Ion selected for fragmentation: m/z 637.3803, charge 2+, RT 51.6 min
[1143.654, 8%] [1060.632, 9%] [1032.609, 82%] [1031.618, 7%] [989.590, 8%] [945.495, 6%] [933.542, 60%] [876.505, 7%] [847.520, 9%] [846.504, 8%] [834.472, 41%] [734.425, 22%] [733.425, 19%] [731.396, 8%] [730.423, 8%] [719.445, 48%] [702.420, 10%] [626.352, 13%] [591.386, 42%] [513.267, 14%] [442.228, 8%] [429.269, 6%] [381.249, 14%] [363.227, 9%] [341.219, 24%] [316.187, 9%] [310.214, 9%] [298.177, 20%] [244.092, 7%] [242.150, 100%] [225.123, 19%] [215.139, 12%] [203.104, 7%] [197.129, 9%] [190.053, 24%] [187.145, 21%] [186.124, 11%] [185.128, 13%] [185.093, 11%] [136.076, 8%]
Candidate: LQVVDQPLPVR[Label:13C(6)15N(4)]
Conf.: 99%
Modified residues: a heavy SILAC label on R11 | Calculated monoisotopic mass: 1272.7429 Da | Explained intensity: 63% | Bond coverage: 7 of 10 | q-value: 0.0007 | Precursor neutral mass: 1272.746 Da | Order not fixed by the main ion series: L1-Q2, P7-L8, P9-V10
Ion assignments: 242.150 [b2] | 1032.609 [y9] | 933.542 [y8] | 719.445 [y6] | 591.386 [y5] | 834.472 [y7] | 341.219 [b3] | 225.123 [b2-NH3] | 381.249 [y3] | 185.128 [y1] | 702.420 [y6-NH3] | 197.129 [internal PV] | 310.214 [internal LPV] | 442.228 [internal QVVD] | 244.092 [internal DQ]

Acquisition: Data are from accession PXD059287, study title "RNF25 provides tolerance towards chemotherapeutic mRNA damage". Sample origin: Homo sapiens. The sample: strain: HAP1; material: cells; dose: 5 µM; time: 4 hours; extract: diGly (ubiquitin remnant) peptide enrichment. Protein cleavage by trypsin. MS2 spectra: HCD, acquired on Q Exactive Plus.